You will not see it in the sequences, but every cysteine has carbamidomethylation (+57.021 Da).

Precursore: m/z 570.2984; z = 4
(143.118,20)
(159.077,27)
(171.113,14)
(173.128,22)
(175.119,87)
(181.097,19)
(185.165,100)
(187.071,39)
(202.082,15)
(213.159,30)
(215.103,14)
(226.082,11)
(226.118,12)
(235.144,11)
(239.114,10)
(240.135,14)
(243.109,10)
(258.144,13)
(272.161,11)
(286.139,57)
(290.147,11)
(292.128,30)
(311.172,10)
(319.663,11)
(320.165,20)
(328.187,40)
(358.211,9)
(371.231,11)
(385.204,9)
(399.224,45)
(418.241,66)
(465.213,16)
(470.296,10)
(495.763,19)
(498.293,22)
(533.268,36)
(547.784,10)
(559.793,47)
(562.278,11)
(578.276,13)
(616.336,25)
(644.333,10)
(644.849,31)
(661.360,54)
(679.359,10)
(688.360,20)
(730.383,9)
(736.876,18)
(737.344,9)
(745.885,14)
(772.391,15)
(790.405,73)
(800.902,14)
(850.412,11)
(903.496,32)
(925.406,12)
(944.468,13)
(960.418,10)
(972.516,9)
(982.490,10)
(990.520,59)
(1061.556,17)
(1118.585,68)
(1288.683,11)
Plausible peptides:
  LVDAVYQNSGLGASIEKDKDR, probability 99%
Formula: C97H160N28O35
Calculated mass: 2277.1601 Da
Mass error: +1.9 ppm
Share of listed intensity explained: 82%
Bonds covered: 17 of 20
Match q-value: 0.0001
Protein's organism: Madurella mycetomatis
Observed mass: 2277.164 Da
Stretches of unproven order: L1-V2, Q7-N8, E16-K17
Labelled peaks: {"y1": 175.119, "y2": 290.147, "y3": 418.241, "y4": 533.268, "y6": 790.405, "y7": 903.496, "y8": 990.520, "y8++": 495.763, "y9": 1061.556, "y10": 1118.585, "y10++": 559.793, "y11++": 616.336, "y12": 1288.683, "y12++": 644.849, "y13++": 688.360, "b2": 213.159, "b3": 328.187, "b4": 399.224, "b5": 498.293, "b6": 661.360, "y5-NH3": 644.333, "y8-H2O": 972.516, "y13-H2O++": 679.359, "y14-NH3++": 736.876, "y15-NH3++": 800.902, "b7-NH3": 772.391, "a2": 185.165, "a4": 371.231, "a5": 470.296, "int AV-CO": 143.118, "int AS": 159.077, "int AV": 171.113, "int DA": 187.071, "int NS": 202.082, "int VD": 215.103, "int EK-H2O": 240.135, "int QN": 243.109, "int EK": 258.144, "int ASI": 272.161, "int VDA": 286.139, "int YQ": 292.128}

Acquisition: The origin of the sample is Madurella mycetomatis. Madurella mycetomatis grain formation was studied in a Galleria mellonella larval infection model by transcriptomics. Sample details: strain: MM55; material: mycelia; treatment: iron limitation; time: 7 days; medium: iron-deplete yeast nitrogen base with glucose and glutamine, pH 6.5; extract: SDS lysate, FASP tryptic digest. The peptides come from proteins digested with trypsin. Instrument: Q Exactive, HCD.